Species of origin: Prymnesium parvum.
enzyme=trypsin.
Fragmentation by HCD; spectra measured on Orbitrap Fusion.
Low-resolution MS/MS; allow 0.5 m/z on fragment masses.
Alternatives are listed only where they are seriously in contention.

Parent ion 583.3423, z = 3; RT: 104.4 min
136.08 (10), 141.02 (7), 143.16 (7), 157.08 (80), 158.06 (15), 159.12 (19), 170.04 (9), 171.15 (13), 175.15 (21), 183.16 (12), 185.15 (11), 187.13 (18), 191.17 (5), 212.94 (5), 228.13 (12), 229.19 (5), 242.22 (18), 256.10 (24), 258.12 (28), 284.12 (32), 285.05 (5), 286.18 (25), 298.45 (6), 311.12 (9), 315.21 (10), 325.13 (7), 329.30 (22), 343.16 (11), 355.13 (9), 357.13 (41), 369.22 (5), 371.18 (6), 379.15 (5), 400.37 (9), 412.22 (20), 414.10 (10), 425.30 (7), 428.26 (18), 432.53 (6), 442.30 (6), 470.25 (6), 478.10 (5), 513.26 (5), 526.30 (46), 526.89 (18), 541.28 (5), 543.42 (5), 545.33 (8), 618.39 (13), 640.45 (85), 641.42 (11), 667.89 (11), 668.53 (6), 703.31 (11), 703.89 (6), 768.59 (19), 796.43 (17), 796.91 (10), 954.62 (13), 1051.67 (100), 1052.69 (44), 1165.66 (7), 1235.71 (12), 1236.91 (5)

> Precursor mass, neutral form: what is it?
Neutral mass: 1747.005 Da; formula: (m/z − 1.00728) × 3.

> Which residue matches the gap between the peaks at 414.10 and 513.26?
The observed gap, 99.16, agrees with the residue mass of valine (V), 99.07.

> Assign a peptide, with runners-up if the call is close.
GVADAVALPWKPAALLR
Reliability: 99%

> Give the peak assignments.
{"1051.67": "y9+", "640.45": "y6+", "157.08": "b2+", "526.30": "y9++", "1052.69": "y9+ isotope", "175.15": "y1+", "768.59": "y7+", "159.12": "immonium W", "796.43": "y15++", "618.39": "y11++", "954.62": "y8+", "228.13": "b3+", "1235.71": "y11+", "667.89": "y12++", "641.42": "y6+ isotope", "343.16": "b4+", "703.31": "y13++", "414.10": "b5+", "315.21": "a4+", "325.13": "b4-H2O+", "513.26": "b6+", "478.10": "y8++", "543.42": "y5+"}